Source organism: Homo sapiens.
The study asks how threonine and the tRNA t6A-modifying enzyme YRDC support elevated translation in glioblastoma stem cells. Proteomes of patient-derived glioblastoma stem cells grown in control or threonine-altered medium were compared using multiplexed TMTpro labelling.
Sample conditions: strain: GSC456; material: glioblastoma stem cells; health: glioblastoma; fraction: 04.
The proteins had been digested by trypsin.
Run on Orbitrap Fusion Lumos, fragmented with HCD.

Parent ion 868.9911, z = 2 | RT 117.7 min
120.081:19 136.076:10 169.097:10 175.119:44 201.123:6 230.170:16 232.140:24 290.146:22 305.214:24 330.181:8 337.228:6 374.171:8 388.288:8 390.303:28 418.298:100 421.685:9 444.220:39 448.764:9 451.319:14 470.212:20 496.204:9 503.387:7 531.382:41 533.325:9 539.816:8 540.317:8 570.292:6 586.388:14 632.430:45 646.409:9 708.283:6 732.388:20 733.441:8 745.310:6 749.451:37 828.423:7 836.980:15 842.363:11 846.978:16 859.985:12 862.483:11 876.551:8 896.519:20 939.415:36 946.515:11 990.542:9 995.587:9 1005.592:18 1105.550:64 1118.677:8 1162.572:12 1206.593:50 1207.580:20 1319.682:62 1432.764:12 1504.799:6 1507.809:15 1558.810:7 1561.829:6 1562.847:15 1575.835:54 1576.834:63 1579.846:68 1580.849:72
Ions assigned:
175.119 y(1)
290.146 y(2)
732.388 y(6)
1105.550 y(9)
1206.593 y(10)
1319.682 y(11)
418.298 b(1)
531.382 b(2)
632.430 b(3)
876.551 b(5)
1005.592 b(6)
1118.677 b(7)
390.303 a(1)
503.387 a(2)
859.985 p-H2O 2+
201.123 TV internal
374.171 PFE internal
120.081 imm. F
305.214 cleaved tag
Candidate sequences: {"(+304.21)-LITPFELTVEDR": 0.99}
Modified residues: a TMTpro tag on the N-terminus
Elemental formula: C73[13C]7H130N16[15N]2O24
Calculated mass: 1735.9681 Da
Matched intensity: 43%
Species: Homo sapiens
Observed mass: 1735.968 Da
Order not shown by the fragments: P4-F5, T8-E10
Probably mixed in: (+304.21)-IPAYFVTVSDPAVPPGEDPDGR (3+, m/z 868.45): y(2) 232.140, y(4) 444.220, b(3) 586.388, y(7) 745.310, b(4) 749.451, y(8) 842.363, b(5) 896.519, y(9) 939.415, b(6) 995.587